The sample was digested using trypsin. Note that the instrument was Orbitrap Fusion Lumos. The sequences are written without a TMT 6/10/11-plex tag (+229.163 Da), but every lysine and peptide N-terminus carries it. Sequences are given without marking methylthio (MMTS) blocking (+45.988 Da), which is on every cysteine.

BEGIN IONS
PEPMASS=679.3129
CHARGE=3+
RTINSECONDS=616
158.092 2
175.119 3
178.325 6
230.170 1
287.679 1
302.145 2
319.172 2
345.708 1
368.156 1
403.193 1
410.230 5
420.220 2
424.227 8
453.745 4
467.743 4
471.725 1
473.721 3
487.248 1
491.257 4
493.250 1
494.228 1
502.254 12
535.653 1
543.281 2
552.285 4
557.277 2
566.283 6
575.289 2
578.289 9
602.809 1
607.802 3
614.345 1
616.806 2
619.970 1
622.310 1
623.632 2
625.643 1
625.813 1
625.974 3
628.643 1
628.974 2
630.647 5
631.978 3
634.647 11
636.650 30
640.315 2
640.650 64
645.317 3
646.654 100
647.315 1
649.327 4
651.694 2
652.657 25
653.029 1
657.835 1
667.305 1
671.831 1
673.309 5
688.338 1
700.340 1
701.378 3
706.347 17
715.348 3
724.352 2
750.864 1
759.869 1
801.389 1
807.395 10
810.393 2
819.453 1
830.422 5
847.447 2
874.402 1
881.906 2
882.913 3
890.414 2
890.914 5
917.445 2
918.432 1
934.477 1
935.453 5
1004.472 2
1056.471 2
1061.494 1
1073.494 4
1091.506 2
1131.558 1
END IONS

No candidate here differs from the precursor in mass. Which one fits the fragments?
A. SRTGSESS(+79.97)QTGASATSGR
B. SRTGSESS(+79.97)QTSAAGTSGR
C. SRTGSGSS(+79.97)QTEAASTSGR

Best fit: A

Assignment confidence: very high, 99%
Matched peaks: y1 at 175.119 | y3 at 319.172 | y4 at 420.220 | y5 at 491.257 | y6 at 578.289 | y7 at 649.327 | y8 at 706.347 | y9 at 807.395 | y10 at 935.453 | b3²⁺ at 287.679 | b6 at 847.447 | b6²⁺ at 424.227 | b7 at 934.477 | b7²⁺ at 467.743 | y1-NH3 at 158.092 | y3-NH3 at 302.145 | y4-NH3 at 403.193 | y8-H2O at 688.338 | y10-NH3 at 918.432 | y11-H3PO4 at 1004.472 | y12-H3PO4 at 1091.506 | b4-NH3 at 614.345 | b5-NH3 at 701.378 | b6-NH3 at 830.422 | b7-NH3 at 917.445 | b8-H3PO4²⁺ at 502.254 | b9-H3PO4 at 1131.558 | b9-H3PO4²⁺ at 566.283 | b10-H3PO4²⁺ at 616.806 | b11-H3PO4²⁺ at 645.317 | b13-H3PO4²⁺ at 724.352 | b14-H3PO4²⁺ at 759.869 | b15-H3PO4²⁺ at 810.393 | a6 at 819.453 | parent-H3PO4³⁺ at 646.654 | parent-H2O³⁺ at 673.309 | intact tag at 230.170